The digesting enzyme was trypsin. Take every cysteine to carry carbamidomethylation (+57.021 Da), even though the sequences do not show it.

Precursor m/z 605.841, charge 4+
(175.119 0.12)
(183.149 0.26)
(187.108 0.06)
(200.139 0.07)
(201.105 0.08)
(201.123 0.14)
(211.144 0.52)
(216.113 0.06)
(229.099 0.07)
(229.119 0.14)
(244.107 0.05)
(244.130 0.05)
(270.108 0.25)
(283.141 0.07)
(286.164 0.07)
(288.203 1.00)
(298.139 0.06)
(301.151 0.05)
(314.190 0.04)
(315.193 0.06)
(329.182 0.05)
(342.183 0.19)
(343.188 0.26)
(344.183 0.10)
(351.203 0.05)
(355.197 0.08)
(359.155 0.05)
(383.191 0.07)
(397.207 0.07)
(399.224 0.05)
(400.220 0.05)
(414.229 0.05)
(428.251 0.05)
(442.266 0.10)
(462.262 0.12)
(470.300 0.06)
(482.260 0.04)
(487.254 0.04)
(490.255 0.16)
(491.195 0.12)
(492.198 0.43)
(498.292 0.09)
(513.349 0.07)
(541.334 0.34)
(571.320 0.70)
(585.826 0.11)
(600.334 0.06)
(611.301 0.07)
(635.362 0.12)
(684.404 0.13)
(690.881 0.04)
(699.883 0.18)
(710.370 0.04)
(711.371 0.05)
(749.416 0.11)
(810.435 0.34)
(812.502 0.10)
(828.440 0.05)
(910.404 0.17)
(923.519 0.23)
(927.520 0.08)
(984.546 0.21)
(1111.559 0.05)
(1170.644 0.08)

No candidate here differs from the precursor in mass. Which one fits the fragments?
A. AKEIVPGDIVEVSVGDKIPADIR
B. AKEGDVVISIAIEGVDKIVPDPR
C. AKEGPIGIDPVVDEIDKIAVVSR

Pick A, AKEIVPGDIVEVSVGDKIPADIR.

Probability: 0.99
Annotation:
* 175.119 = y1
* 183.149 = int IP-CO
* 187.108 = int VS
* 200.139 = b2
* 201.123 = int DI-CO
* 211.144 = int IP
* 229.119 = int DI
* 244.130 = int DK
* 270.108 = int PGD
* 286.164 = y5++
* 288.203 = y2
* 301.151 = int GDK
* 329.182 = b3
* 359.155 = int SVGD
* 383.191 = int PGDI
* 397.207 = b8-NH3++
* 400.220 = int VGDK
* 442.266 = b4
* 462.262 = b9++
* 470.300 = int KEIV
* 482.260 = int PGDIV
* 541.334 = b5
* 571.320 = y5
* 585.826 = y11++
* 611.301 = int PGDIVE
* 635.362 = y12++
* 684.404 = y6
* 690.881 = y13-H2O++
* 699.883 = y13++
* 749.416 = y14++
* 810.435 = b8
* 812.502 = y7
* 923.519 = b9
* 927.520 = y8
* 984.546 = y9
* 1170.644 = y11